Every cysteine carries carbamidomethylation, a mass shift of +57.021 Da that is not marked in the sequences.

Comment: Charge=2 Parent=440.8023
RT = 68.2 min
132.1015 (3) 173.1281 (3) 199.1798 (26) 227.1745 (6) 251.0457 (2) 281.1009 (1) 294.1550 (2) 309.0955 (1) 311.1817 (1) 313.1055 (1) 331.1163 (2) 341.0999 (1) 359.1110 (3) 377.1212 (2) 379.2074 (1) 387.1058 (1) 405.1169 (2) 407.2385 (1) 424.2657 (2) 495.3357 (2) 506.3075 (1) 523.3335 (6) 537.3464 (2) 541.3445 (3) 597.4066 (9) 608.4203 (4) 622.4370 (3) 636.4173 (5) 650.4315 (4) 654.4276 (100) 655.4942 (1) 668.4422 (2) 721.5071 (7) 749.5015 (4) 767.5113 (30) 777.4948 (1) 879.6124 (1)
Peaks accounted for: y6 654.4276, y7 767.5113, a2 199.1798, y5 597.4066, a7 721.5071, b2 227.1745, b6 650.4315, b7 749.5015, y1 132.1015, a6 622.4370, internal LGPR 424.2657, b5 537.3464, internal GPR 311.1817
Possible identities:
- LLGPRLVL	0.98
PTMs: none | Monoisotopic mass: 879.5906 Da | Mass error: -0.6 ppm | Intensity explained: 79% | Order not fixed by the main ion series: P4-R5

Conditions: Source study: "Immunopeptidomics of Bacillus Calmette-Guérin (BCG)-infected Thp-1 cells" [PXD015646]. Sample details: organism: Homo sapiens infected with Mycobacterium bovis BCG; strain: THP-1; material: macrophage-like cells (PMA-differentiated); treatment: infection with BCG-GFP; extract: HLA class I-bound peptides (W6/32 immunoprecipitation); fraction: pooled odd HPLC fractions. The samples were not digested with a protease. Instrument = Orbitrap Fusion Lumos.